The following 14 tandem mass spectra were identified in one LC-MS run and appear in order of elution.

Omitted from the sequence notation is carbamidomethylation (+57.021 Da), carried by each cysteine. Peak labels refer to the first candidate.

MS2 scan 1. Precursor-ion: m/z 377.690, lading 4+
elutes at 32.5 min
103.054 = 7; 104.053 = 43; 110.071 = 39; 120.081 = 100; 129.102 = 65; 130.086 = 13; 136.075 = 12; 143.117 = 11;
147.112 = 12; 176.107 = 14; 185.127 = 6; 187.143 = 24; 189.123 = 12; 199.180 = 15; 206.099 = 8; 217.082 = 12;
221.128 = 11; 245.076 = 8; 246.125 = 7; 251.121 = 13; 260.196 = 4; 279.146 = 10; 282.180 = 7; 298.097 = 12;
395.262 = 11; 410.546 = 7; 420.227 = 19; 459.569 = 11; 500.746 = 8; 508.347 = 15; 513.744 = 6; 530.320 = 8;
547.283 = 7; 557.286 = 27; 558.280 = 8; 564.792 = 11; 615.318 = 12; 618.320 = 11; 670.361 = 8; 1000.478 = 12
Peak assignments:
ion	m/z
M immonium	104.053
H immonium	110.071
F immonium	120.081
y1-H2O	129.102
y1-NH3	130.086
y1	147.112
int(DT)	217.082
a2	251.121
y2	260.196
y4++	279.146
int(HC)	298.097
y10+++	410.546
y3	420.227
y11+++	459.569
y8++	500.746
y4	557.286
y9++	564.792
y10++	615.318
y5	670.361
y8	1000.478
First choice: MFTKNDTLHCLK
Estimated confidence: 99%
Monoisotopic mass: 1506.7323 Da
Protein's organism: Homo sapiens
Neutral mass: 1506.731 Da

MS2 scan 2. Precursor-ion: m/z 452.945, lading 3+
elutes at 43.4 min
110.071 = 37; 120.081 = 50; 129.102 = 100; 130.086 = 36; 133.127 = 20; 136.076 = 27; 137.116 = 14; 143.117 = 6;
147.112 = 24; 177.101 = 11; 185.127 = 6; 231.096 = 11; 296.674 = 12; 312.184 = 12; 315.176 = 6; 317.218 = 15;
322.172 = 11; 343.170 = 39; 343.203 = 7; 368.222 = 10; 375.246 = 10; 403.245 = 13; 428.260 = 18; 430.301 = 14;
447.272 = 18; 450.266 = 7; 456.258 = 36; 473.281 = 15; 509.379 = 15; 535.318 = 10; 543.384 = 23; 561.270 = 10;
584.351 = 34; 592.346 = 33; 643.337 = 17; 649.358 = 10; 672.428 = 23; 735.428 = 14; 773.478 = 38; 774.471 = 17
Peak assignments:
ion	m/z
y1-H2O	129.102
y1-NH3	130.086
y1	147.112
int(TE)	231.096
a3	315.176
y3	317.218
b3	343.170
b6++	343.203
a4	428.260
y4	430.301
p-NH3+++	447.272
b4	456.258
y5	543.384
b5	584.351
y11-NH3++	592.346
y6	672.428
y7	773.478
First choice: RGELKTELLGLK
Estimated confidence: 99%
Monoisotopic mass: 1355.8136 Da
Protein's organism: Homo sapiens
Neutral mass: 1355.813 Da

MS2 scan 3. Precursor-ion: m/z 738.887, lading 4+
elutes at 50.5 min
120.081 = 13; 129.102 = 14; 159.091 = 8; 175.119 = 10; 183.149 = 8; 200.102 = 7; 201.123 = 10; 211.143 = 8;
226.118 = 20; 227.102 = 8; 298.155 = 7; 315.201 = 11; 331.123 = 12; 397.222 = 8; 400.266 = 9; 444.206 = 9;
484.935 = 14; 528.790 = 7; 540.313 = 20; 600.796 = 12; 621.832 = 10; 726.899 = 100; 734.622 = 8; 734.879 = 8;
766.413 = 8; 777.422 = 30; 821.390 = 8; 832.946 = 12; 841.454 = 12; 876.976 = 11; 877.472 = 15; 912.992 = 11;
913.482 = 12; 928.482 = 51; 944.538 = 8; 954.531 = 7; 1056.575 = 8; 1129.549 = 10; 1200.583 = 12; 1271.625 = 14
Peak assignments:
ion	m/z
F immonium	120.081
W immonium	159.091
y1	175.119
int(PL-CO)	183.149
int(AQ)	200.102
int(PL)	211.143
int(PQ)	226.118
int(PE)	227.102
b3	315.201
int(PLW)	397.222
y3	400.266
y12+++	484.935
y9++	528.790
b5	540.313
b11++	600.796
y10++	621.832
y12++	726.899
p-NH3++++	734.622
p-NH3++++ iso1	734.879
b7	766.413
y13++	777.422
y14-NH3++	832.946
y14++	841.454
y15++	876.976
y15++ iso1	877.472
b8	913.482
y8	928.482
y9	1056.575
b10	1129.549
b11	1200.583
b12	1271.625
First choice: KSVPQPEFSEAAQTPLWKPQSSEPKR
Estimated confidence: 99%
Monoisotopic mass: 2951.5141 Da
Protein's organism: Homo sapiens
Neutral mass: 2951.519 Da

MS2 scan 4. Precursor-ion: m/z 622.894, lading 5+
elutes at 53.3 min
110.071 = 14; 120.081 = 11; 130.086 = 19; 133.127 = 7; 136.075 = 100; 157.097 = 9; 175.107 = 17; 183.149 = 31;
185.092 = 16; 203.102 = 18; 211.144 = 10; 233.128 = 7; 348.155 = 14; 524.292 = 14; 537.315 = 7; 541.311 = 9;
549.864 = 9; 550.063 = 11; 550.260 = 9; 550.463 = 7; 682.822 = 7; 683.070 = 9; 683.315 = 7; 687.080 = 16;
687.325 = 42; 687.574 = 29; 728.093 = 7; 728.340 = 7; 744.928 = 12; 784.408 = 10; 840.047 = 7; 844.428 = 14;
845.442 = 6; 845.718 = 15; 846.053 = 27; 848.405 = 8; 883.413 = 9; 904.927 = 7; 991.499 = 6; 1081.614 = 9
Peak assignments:
ion	m/z
H immonium	110.071
F immonium	120.081
Y immonium	136.075
a2	175.107
int(PI-CO)	183.149
b2-H2O	185.092
b2	203.102
int(PI)	211.144
b3-H2O	348.155
y4	537.315
y24^5	549.864
y24^5 iso1	550.063
y24^5 iso2	550.260
y24^5 iso3	550.463
y7	844.428
y22+++	845.718
y22+++ iso1	846.053
y23+++	883.413
y16++	904.927
y8	991.499
First choice: TTYPIDETMIHNGPPHNSNFGYSYAKR
Estimated confidence: 90%
Monoisotopic mass: 3109.4352 Da
Protein's organism: Homo sapiens
Neutral mass: 3109.434 Da

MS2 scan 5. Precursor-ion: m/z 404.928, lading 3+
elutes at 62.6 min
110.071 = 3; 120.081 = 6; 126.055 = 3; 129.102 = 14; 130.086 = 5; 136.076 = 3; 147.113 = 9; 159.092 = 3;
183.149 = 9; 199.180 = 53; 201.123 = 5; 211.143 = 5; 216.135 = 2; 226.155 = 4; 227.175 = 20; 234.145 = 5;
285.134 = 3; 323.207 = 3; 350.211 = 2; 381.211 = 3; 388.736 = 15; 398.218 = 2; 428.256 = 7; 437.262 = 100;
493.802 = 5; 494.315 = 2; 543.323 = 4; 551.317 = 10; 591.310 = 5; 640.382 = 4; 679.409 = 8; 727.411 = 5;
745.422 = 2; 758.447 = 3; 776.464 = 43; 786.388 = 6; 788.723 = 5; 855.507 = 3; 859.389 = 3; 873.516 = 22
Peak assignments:
ion	m/z
F immonium	120.081
y1-H2O	129.102
y1-NH3	130.086
y1	147.113
int(IP-CO)	183.149
a2	199.180
int(IP)	211.143
y2-H2O	216.135
int(PK)	226.155
b2	227.175
y2	234.145
int(PPK)	323.207
y3	381.211
y7++	388.736
y8-H2O++	428.256
y8++	437.262
y9++	493.802
int(PKGLF)	543.323
y5	551.317
int(PPKGLF)	640.382
y6	679.409
y7-H2O	758.447
y7	776.464
y8-H2O	855.507
y8	873.516
First choice: ILIPPKGLFSK
Estimated confidence: 99%
Monoisotopic mass: 1211.7642 Da
Protein's organism: Homo sapiens
Neutral mass: 1211.762 Da

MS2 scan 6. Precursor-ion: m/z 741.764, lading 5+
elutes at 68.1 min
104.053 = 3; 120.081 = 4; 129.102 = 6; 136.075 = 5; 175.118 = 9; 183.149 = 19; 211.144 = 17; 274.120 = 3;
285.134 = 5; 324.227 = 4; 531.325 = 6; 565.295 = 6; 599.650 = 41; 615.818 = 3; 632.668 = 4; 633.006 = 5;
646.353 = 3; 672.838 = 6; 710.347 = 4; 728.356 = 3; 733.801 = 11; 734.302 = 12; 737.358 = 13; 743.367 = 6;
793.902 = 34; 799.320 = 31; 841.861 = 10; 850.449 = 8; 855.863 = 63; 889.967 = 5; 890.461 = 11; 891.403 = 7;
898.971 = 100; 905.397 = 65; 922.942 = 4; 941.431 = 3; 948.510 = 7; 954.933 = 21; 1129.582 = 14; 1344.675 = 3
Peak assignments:
ion	m/z
M immonium	104.053
Y immonium	136.075
y1	175.118
int(PI-CO)	183.149
int(PI)	211.144
int(PII)	324.227
y4	531.325
y9++	565.295
y15+++	599.650
y10++	615.818
y16+++	632.668
y16+++ iso1	633.006
y5	646.353
y11++	672.838
y12-H2O++	728.356
b12++	733.801
b12++ iso1	734.302
y12++	737.358
y13++	793.902
b13++	799.320
y14++	850.449
b14++	855.863
y15-H2O++	889.967
y15-NH3++	890.461
y15++	898.971
b15++	905.397
y16++	948.510
b16++	954.933
y9	1129.582
y11	1344.675
First choice: KCTSGGYYRYDDMLVVPIIENTPEEKDLKDR
Estimated confidence: 90%
Monoisotopic mass: 3703.7862 Da
Protein's organism: Homo sapiens
Neutral mass: 3703.784 Da

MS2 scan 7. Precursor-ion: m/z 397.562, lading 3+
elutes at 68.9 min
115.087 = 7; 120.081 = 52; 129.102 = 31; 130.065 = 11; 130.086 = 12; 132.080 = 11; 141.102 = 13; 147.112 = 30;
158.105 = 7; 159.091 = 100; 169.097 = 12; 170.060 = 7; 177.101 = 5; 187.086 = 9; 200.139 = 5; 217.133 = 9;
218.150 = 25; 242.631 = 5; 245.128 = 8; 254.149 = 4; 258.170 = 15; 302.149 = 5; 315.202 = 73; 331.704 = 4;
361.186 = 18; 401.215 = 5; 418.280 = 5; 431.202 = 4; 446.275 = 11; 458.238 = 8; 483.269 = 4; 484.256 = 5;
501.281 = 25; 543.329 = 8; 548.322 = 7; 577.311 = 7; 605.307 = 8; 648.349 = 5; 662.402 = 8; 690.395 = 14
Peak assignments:
ion	m/z
F immonium	120.081
y1-H2O	129.102
y1-NH3	130.086
b3-H2O++	141.102
y1	147.112
y3++	158.105
W immonium	159.091
int(PA)	169.097
y2-H2O	200.139
int(FP-CO)	217.133
y2	218.150
y4-NH3++	242.631
int(FP)	245.128
int(GFP)	302.149
y3	315.202
a4	418.280
b4	446.275
y4-H2O	483.269
y4-NH3	484.256
y4	501.281
b5	543.329
y5	648.349
a6	662.402
b6	690.395
First choice: LKGFPFWPAK
Estimated confidence: 99%
Monoisotopic mass: 1189.6648 Da
Protein's organism: Homo sapiens
Neutral mass: 1189.664 Da

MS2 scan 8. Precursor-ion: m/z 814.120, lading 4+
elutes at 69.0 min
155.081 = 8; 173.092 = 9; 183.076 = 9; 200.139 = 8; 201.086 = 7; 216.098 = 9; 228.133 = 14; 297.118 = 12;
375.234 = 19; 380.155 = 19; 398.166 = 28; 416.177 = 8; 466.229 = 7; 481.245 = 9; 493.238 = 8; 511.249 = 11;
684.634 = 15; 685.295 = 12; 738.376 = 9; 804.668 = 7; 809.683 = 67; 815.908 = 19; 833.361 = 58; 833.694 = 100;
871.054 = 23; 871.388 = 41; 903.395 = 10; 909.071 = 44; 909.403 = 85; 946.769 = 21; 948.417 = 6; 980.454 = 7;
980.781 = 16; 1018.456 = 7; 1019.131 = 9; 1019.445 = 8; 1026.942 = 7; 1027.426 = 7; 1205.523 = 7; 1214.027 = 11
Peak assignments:
ion	m/z
a2	173.092
b2-H2O	183.076
int(LN-CO)	200.139
b2	201.086
int(NT)	216.098
int(LN)	228.133
b3-H2O	297.118
y3	375.234
b4-H2O	398.166
b4	416.177
y7++	481.245
b5-H2O	511.249
y16+++	684.634
b7-H2O	738.376
y19+++	809.683
y20+++	833.361
y20+++ iso1	833.694
y21+++	871.054
y21+++ iso1	871.388
y22+++	909.071
y22+++ iso1	909.403
y23+++	946.769
y24+++	980.454
y24+++ iso1	980.781
y25+++	1018.456
y19++	1214.027
First choice: EANTLNLAPYDACWNACRGDRWEDLSR
Estimated confidence: 90%
Monoisotopic mass: 3252.4465 Da
Protein's organism: Homo sapiens
Neutral mass: 3252.451 Da

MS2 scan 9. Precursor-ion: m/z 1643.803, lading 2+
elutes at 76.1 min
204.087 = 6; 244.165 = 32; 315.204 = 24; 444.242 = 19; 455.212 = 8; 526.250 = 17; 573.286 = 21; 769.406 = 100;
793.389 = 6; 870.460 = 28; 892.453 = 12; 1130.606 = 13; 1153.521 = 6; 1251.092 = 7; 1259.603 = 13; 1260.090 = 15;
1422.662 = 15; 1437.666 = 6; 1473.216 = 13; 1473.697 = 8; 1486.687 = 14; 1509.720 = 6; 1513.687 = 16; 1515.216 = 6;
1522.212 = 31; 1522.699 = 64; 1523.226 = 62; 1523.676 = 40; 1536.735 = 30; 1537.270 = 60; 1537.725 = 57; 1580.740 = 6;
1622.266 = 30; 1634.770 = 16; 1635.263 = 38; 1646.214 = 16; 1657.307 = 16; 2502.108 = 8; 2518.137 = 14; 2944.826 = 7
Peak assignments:
ion	m/z
y2	244.165
y3	315.204
y4	444.242
int(PVEE)	455.212
int(PVEEA)	526.250
y5	573.286
y7	769.406
b7	793.389
y8	870.460
b8	892.453
y10	1130.606
b22-NH3++	1251.092
b22++	1259.603
b26++	1486.687
b27-NH3++	1513.687
b27++	1522.212
y27++	1536.735
p-H2O++	1634.770
p-NH3++	1635.263
First choice: VDKATFMVGSYGPRPEEYEFLTPVEEAPK
Estimated confidence: 90%
Monoisotopic mass: 3285.5904 Da
Protein's organism: Homo sapiens
Neutral mass: 3285.591 Da

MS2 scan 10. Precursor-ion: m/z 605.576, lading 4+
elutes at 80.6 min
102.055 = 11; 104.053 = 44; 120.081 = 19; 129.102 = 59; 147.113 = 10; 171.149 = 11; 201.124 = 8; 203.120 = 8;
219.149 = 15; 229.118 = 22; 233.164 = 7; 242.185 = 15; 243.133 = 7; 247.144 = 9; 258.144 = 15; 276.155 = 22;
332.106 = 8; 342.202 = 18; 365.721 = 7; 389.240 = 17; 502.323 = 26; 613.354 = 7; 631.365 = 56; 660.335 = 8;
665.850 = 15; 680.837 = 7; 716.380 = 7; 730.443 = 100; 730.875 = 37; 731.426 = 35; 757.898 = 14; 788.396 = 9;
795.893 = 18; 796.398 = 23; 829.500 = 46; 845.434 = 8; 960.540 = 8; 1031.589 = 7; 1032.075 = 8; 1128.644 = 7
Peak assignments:
ion	m/z
E immonium	102.055
M immonium	104.053
y1-H2O	129.102
y1	147.113
int(VE-CO)	201.124
int(VE)	229.118
b2	242.185
int(EL)	243.133
y2-H2O	258.144
y2	276.155
int(SDE)	332.106
int(VEL)	342.202
y6++	365.721
y3	389.240
y4	502.323
y5-H2O	613.354
y5	631.365
b6	660.335
b13++	665.850
b8	788.396
b15++	795.893
b15++ iso1	796.398
y7	829.500
b16++	845.434
y8	960.540
b11	1128.644
First choice: LKATMDAGKLVSDEMVVELIEK
Estimated confidence: 99%
Monoisotopic mass: 2418.2750 Da
Protein's organism: Homo sapiens
Neutral mass: 2418.275 Da

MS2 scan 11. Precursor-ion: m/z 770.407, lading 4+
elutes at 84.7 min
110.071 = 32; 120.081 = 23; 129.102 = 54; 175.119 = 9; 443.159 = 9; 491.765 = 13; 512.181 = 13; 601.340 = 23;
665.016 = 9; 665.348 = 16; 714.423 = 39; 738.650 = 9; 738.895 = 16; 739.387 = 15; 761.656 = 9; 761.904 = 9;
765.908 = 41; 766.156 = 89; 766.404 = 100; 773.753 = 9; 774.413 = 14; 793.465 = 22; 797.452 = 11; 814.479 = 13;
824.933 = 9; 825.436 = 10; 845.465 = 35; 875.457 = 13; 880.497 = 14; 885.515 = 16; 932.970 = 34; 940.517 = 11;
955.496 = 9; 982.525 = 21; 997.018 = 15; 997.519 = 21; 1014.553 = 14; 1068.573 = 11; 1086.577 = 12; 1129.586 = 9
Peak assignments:
ion	m/z
H immonium	110.071
F immonium	120.081
y1	175.119
y9++	491.765
y6	601.340
y18+++	665.016
y18+++ iso1	665.348
y7	714.423
y13++	738.895
p-H2O++++	765.908
p-NH3++++	766.156
b13++	766.404
y14++	774.413
y15++	824.933
y15++ iso1	825.436
y8	845.465
y16++	875.457
y17++	932.970
b8-H2O	955.496
y9	982.525
y18++	997.018
y18++ iso1	997.519
b9-H2O	1068.573
b9	1086.577
y10	1129.586
First choice: EMKEKDVLIKDTTALSFFHMLNGAALR
Estimated confidence: 90%
Monoisotopic mass: 3077.6042 Da
Protein's organism: Homo sapiens
Neutral mass: 3077.599 Da

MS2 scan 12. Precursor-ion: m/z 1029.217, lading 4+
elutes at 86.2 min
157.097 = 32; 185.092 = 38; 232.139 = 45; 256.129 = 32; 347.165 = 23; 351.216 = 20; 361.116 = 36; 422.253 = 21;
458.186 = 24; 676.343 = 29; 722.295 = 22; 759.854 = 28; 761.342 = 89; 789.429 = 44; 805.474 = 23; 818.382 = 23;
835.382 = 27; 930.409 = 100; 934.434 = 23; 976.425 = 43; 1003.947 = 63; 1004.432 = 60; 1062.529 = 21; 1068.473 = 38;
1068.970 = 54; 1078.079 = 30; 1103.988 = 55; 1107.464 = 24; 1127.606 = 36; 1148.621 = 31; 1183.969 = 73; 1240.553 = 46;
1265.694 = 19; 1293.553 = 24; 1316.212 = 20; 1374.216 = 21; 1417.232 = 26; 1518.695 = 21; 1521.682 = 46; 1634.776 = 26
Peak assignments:
ion	m/z
y2	232.139
y3	347.165
int(CAE)	361.116
b5	676.343
y14++	759.854
b13++	761.342
b6	789.429
y17++	930.409
y10	976.425
y18++	1003.947
b9	1062.529
y19++	1068.473
y19++ iso1	1068.970
y20++	1103.988
y11	1107.464
y22++	1240.553
y12	1293.553
y14	1518.695
b13	1521.682
b14	1634.776
First choice: LYYHVLGTDQSEDILCAEFPDEPKWMGGAELSDDGR
Estimated confidence: 90%
Monoisotopic mass: 4112.8408 Da
Protein's organism: Homo sapiens
Neutral mass: 4112.839 Da

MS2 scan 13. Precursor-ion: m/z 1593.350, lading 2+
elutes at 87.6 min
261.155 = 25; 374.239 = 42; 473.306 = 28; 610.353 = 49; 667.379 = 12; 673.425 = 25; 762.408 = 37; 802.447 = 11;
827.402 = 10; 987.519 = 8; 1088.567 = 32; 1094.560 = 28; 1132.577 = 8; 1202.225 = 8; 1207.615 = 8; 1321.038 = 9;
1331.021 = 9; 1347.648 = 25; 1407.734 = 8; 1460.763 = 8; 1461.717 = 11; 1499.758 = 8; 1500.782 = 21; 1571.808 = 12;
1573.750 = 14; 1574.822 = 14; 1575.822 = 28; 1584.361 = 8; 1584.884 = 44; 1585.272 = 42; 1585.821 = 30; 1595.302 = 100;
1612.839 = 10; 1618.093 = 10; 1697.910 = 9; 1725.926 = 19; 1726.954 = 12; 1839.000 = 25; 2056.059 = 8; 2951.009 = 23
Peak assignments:
ion	m/z
y2	261.155
y3	374.239
y4	473.306
y6	673.425
b6	762.408
y7	802.447
b8	987.519
b9	1088.567
y12	1347.648
y13	1460.763
b13	1499.758
p-H2O++	1584.361
b14	1612.839
b15	1725.926
b16	1839.000
First choice: IYSLREPQTPTNVIILSEAEEESLVLNK
Estimated confidence: 90%
Monoisotopic mass: 3184.6867 Da
Protein's organism: Homo sapiens
Neutral mass: 3184.685 Da

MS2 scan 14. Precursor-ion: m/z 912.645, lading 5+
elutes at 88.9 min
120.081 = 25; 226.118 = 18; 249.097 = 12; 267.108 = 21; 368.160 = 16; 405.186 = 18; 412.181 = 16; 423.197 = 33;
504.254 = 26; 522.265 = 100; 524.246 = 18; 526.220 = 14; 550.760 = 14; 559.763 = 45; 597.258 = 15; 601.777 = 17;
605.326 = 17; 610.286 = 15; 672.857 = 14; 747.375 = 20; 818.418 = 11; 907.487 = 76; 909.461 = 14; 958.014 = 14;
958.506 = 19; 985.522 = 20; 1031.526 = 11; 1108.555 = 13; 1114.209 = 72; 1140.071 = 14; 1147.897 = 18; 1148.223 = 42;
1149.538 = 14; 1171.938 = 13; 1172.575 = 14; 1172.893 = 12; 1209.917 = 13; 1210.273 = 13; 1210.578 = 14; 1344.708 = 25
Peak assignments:
ion	m/z
F immonium	120.081
int(PQ)	226.118
b2-H2O	249.097
b2	267.108
b4-H2O	405.186
int(PQAD)	412.181
b4	423.197
b5-H2O	504.254
b5	522.265
b10++	524.246
int(PQADN)	526.220
b11-H2O++	550.760
b11++	559.763
int(PQADNA)	597.258
b12-NH3++	601.777
y15+++	605.326
b12++	610.286
b7	747.375
b8	818.418
y15++	907.487
y16++	958.014
y28+++	1114.209
y29+++	1147.897
y29+++ iso1	1148.223
First choice: EHGVVPQADNATPSERFEGPYTDFTPWTTEEQKLLEQALK
Estimated confidence: 90%
Monoisotopic mass: 4558.1929 Da
Protein's organism: Homo sapiens
Neutral mass: 4558.189 Da

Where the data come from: Sample: Homo sapiens. Conditions of this sample: extract: whole proteome; method: triplex SILAC (light/medium/heavy), basic reversed-phase fractionation, Q Exactive; silac mix: light lenalidomide 1 uM, medium lenalidomide 10 uM, heavy DMSO; fraction: 09. For digestion, trypsin was used. Dissociation method: HCD.